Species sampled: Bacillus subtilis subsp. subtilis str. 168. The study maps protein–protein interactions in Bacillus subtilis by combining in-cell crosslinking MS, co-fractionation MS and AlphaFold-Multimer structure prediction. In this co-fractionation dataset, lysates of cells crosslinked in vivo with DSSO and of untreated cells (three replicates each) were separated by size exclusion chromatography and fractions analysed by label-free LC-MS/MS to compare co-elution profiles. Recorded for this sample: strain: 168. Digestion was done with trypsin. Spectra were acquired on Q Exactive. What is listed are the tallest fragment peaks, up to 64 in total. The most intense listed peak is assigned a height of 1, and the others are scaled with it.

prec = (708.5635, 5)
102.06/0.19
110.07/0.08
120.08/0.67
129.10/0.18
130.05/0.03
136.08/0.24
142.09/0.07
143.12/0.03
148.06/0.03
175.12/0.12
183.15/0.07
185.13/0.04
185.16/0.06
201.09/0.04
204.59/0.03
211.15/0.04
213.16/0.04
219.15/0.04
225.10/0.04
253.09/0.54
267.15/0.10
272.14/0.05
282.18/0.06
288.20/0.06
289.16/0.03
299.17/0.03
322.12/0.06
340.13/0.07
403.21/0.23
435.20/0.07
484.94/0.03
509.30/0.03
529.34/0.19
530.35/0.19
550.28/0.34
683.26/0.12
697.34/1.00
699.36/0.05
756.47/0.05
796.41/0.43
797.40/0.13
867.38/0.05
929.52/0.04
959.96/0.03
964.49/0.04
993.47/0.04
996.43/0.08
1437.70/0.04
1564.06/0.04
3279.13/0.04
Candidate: DHSLDDLAEYFQTHHIKPLALNALVFFNNR, probable
Modifications: none | Error: +0.5 ppm | Share of listed intensity explained: 76% | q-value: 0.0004 | Stretches of unproven order: D1-H2, L4-D6, L7-A8, Y10-L24
Peak identities: 102.06 = immonium E | 110.07 = immonium H | 120.08 = immonium F | 136.08 = immonium Y | 175.12 = y1 | 183.15 = internal PL-CO | 185.13 = internal LA | 185.16 = internal LV-CO | 201.09 = internal AE | 211.15 = internal PL | 213.16 = internal LV | 225.10 = a2 | 253.09 = b2 | 272.14 = y2-NH3 | 282.18 = internal PLA | 289.16 = y2 | 299.17 = internal ALN | 322.12 = b3-H2O | 340.13 = b3 | 403.21 = y3 | 435.20 = b4-H2O | 550.28 = y4 | 683.26 = b6 | 697.34 = y5 | 796.41 = y6 | 867.38 = b8 | 996.43 = b9